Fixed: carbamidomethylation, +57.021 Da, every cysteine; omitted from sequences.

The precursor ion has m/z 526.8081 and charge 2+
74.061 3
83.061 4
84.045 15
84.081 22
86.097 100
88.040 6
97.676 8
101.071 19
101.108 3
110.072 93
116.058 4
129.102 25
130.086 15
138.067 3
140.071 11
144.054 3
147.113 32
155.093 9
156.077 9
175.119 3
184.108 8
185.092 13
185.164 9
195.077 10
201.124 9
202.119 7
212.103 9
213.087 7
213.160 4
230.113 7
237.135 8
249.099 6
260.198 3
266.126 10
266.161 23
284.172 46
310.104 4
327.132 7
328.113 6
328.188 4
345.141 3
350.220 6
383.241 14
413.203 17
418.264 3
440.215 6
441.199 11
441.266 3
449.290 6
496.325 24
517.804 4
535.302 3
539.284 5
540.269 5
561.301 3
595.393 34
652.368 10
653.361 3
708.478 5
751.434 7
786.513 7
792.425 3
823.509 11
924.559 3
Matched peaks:
- imm L/I, 86.097
- imm H, 110.072
- y2, 284.172
- y5, 595.393
- y1, 147.113
- y1-H2O, 129.102
- y4, 496.325
- y2-H2O, 266.161
- imm K-NH3, 84.081
- a1, 101.071
- y1-NH3, 130.086
- imm Q-NH3, 84.045
- y3, 383.241
- y7, 823.509
- b4-NH3, 441.199
- b6-H2O, 652.368
- internal IV-CO, 185.164
- b2-H2O, 212.103
- internal VH, 237.135
- b7-H2O, 751.434
- b2, 230.113
- a2, 202.119
- b3-H2O, 327.132
- b2-NH3, 213.087
- imm D, 88.040
- b3-NH3, 328.113
- internal LVH, 350.220
- b4-H2O, 440.215
- internal VLVH, 449.290
- b5-NH3, 540.269
- y6, 708.478
- b5-H2O, 539.284
- parent-H2O(2+), 517.804
- internal IV, 213.160
- internal DIV, 328.188
- y8, 924.559
- imm T, 74.061
- b3, 345.141
- imm K, 101.108
Candidate: QTDIVLVHK
Match confidence: firm
Alternative assignments: none close
PTMs: none | Chemical formula: C47H81N13O14 | Precursor mass error: -0.9 ppm | Explained intensity: 80%

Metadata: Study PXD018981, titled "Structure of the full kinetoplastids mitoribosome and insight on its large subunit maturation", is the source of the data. Species listed for the study: Leishmania tarentolae and Trypanosoma cruzi cruzi. The proteins were cleaved with trypsin. Tandem mass spectra were obtained on Q Exactive by means of HCD fragmentation.